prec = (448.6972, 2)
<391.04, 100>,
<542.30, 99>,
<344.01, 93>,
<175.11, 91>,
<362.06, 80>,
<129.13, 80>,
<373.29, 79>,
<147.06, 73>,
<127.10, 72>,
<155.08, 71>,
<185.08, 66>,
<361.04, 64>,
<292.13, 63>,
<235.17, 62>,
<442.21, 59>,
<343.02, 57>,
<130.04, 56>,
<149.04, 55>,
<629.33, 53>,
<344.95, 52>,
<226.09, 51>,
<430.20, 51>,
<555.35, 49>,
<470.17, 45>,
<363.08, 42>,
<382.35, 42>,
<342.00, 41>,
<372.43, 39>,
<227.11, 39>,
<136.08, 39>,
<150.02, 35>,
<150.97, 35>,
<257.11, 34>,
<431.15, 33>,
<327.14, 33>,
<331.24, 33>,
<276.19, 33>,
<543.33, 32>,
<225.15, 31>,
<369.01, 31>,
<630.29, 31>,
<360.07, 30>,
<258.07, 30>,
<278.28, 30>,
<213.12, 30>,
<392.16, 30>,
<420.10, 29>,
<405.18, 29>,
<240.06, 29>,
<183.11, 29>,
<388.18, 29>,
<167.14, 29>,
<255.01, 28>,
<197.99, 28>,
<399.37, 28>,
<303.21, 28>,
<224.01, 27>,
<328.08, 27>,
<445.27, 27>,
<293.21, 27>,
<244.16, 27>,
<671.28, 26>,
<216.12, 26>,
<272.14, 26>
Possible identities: no peptide assigned

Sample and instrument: The analysed material came from Mus musculus. Instrument of acquisition: Orbitrap Fusion Lumos. Fragments were measured at unit resolution, so match them within 0.5 m/z.